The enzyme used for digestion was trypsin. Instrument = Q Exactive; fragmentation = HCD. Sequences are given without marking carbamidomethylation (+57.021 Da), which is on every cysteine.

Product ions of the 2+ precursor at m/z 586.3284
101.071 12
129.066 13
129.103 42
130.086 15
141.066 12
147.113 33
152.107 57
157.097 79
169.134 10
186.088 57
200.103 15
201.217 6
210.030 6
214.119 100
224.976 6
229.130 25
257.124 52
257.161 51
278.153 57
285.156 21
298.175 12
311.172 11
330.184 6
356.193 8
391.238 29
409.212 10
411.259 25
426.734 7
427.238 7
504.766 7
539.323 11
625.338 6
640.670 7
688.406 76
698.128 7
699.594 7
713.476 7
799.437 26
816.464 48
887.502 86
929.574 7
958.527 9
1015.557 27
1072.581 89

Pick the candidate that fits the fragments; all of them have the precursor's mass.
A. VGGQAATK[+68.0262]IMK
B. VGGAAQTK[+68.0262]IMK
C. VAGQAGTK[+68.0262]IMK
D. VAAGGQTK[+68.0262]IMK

Answer: B

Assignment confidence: firm
Annotated peaks: imm(Q) (101.071), int(GA) (129.066), a2+ (129.103), y1-NH3+ (130.086), y1+ (147.113), b2+ (157.097), int(GGA) (186.088), int(AQ) (200.103), b3+ (214.119), int(GGAA) (257.124), a4+ (257.161), y2+ (278.153), b4+ (285.156), int(TK[+68.0262]) (298.175), b5+ (356.193), y3+ (391.238), int(TK[+68.0262]I) (411.259), b10-NH3++ (504.766), int(QTK[+68.0262]I) (539.323), y5+ (688.406), y6-NH3+ (799.437), y6+ (816.464), y7+ (887.502), y9+ (1015.557), y10+ (1072.581)